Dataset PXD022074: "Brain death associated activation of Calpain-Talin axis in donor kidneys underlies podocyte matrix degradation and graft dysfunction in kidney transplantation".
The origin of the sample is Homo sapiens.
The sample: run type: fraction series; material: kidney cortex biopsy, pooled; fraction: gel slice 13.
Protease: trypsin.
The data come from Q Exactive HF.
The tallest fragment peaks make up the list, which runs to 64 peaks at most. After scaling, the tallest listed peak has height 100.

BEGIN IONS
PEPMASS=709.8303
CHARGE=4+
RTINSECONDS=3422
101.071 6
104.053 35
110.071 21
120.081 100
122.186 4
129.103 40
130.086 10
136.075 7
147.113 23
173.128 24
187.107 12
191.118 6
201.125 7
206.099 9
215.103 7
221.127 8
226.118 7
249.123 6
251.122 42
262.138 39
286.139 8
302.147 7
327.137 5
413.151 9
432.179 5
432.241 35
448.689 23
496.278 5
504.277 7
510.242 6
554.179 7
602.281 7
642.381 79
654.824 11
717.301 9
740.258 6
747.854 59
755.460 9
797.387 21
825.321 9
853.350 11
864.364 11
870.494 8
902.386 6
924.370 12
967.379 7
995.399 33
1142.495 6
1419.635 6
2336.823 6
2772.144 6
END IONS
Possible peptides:
- MFDC(cam)RDVAFTVGEGEDHDIPIGIDK 0.99
Modifications: carbamidomethylation on C4
Elemental formula: C122H186N32O42S2
Calculated mass: 2835.2844 Da
Precursor error: +2.7 ppm
Share of listed intensity explained: 77%
Protein's organism: Homo sapiens
Assigned peaks:
* 120.081 = immonium F
* 642.381 = y6
* 747.854 = y14(2+)
* 251.122 = a2
* 129.103 = y1-H2O
* 262.138 = y2
* 104.053 = immonium M
* 432.241 = y4
* 995.399 = b8
* 147.113 = y1
* 110.071 = immonium H
* 797.387 = y15(2+)
* 924.370 = b7
* 187.107 = DV-CO internal
* 654.824 = y12(2+)
* 130.086 = y1-NH3
* 755.460 = y7
* 413.151 = b6(2+)
* 221.127 = FT-CO internal
* 286.139 = DVA internal
* 870.494 = y8
* 504.277 = y9(2+)
* 554.179 = b4
* 215.103 = DV internal
* 1142.495 = b9
* 249.123 = FT internal
* 496.278 = PIGID internal